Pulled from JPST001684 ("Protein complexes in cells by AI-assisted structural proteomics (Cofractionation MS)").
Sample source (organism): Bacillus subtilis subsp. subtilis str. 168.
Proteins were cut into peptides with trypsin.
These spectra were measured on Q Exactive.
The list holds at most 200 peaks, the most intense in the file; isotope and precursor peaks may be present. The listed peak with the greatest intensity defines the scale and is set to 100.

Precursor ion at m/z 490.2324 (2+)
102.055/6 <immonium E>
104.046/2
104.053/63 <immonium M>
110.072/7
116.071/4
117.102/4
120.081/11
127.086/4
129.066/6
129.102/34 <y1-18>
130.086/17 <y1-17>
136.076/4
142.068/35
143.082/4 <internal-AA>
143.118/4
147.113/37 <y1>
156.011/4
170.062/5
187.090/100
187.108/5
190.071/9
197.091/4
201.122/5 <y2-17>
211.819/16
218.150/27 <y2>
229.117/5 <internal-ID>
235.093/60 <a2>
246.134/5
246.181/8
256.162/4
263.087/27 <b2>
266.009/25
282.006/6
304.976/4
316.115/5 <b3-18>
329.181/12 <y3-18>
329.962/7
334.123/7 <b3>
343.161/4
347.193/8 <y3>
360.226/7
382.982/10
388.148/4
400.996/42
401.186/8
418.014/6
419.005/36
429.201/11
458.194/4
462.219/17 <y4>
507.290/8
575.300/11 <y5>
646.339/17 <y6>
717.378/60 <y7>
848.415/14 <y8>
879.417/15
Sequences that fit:
1. MMAAIDEAK [99%]
Formula: C40H70N10O14S2 | Theoretical neutral mass: 978.4514 Da | Explained intensity: 50% | Bond coverage: 8 of 8 | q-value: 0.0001 | Species: Bacillus subtilis | Precursor neutral mass: 978.450 Da | Order taken from the database: none